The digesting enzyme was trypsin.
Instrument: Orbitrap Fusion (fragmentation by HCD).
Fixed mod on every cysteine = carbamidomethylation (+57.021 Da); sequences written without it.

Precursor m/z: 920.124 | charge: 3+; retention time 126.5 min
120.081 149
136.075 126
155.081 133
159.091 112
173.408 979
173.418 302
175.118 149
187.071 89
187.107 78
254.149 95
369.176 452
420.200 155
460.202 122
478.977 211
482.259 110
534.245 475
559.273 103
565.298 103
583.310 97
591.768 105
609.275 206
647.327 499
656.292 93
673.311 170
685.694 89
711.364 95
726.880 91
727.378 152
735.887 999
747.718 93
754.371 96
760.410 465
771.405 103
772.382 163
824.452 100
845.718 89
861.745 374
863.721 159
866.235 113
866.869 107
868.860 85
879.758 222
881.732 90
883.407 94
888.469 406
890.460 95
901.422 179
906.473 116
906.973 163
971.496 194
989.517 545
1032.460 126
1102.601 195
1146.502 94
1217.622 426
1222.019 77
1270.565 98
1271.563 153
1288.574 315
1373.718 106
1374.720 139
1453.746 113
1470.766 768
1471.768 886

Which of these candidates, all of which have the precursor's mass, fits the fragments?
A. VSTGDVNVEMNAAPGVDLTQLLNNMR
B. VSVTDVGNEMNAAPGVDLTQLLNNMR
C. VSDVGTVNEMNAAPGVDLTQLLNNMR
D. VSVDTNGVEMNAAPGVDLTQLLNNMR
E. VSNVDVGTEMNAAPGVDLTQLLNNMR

Answer: A

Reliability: confident
Matched peaks: 175.118 (y1); 420.200 (y3); 534.245 (y4); 647.327 (y5); 760.410 (y6); 888.469 (y7); 989.517 (y8); 1102.601 (y9); 1217.622 (y10); 1373.718 (y12); 1470.766 (y13); 735.887 (y13^2); 771.405 (y14^2); 187.107 (b2); 460.202 (b5); 559.273 (b6); 673.311 (b7); 772.382 (b8); 901.422 (b9); 1032.460 (b10); 1146.502 (b11); 1288.574 (b13); 971.496 (y8-H2O); 1453.746 (y13-NH3); 726.880 (y13-H2O^2); 727.378 (y13-NH3^2); 656.292 (b7-NH3); 754.371 (b8-H2O); 883.407 (b9-H2O); 1270.565 (b13-H2O); 1271.563 (b13-NH3); 155.081 (int(PG)); 254.149 (int(PGV)); 369.176 (int(PGVD)); 482.259 (int(PGVDL)); 583.310 (int(PGVDLT)); 1374.720 (y12 iso1); 1471.768 (y13 iso1)